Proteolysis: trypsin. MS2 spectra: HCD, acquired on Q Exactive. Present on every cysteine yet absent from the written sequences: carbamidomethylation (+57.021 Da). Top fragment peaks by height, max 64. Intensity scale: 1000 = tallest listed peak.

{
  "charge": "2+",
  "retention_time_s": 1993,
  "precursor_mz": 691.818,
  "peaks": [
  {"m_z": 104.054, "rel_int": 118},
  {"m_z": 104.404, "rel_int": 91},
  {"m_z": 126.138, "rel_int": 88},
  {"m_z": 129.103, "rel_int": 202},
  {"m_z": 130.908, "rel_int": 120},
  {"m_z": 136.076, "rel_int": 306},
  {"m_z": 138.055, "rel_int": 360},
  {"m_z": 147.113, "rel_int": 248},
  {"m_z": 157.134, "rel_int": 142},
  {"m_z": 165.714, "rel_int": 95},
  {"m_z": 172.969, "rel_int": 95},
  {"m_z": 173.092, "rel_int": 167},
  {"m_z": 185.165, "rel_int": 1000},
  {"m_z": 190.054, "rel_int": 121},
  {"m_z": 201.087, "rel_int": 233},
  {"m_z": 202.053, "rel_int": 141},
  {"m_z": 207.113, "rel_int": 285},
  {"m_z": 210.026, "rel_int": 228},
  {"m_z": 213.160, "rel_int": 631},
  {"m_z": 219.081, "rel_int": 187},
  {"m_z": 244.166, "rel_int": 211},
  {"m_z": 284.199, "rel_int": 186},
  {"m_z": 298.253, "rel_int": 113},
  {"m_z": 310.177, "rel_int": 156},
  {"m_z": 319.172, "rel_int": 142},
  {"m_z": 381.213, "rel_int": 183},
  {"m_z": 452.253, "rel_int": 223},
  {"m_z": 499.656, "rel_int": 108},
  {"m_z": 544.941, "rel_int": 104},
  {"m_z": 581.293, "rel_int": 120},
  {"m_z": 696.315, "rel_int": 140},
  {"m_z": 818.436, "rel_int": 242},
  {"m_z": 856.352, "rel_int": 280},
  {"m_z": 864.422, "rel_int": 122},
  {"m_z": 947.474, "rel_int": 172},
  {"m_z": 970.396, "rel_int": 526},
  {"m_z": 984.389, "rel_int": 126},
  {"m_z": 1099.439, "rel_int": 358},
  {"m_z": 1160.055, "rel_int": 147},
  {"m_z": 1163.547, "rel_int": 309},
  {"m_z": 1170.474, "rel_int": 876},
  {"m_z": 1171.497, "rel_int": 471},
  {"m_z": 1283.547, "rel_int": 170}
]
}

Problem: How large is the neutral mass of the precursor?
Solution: The expression (m/z − 1.00728) × 2 evaluates to 1381.621 Da.

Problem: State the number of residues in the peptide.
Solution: 12 residues.

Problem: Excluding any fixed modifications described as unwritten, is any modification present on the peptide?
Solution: None to report.

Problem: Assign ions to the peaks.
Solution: y1 +K (147.113) | y2 +Y (310.177) | y3 +A (381.213) | y4 +A (452.253) | y5 +E (581.293) | y6 +D (696.315) | y7 +C (856.352) | y8 +N (970.396) | y9 +E (1099.439) | y10 +A (1170.474) | y11 +L (1283.547) | b2 +VL (213.160) | b3 +A (284.199) | y1-H2O (129.103) | a2 (185.165) | AE-CO internal (173.092) | AE internal (201.087) | Imm-Y (136.076)

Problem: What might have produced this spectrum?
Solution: VLAENCDEAAYK 0.99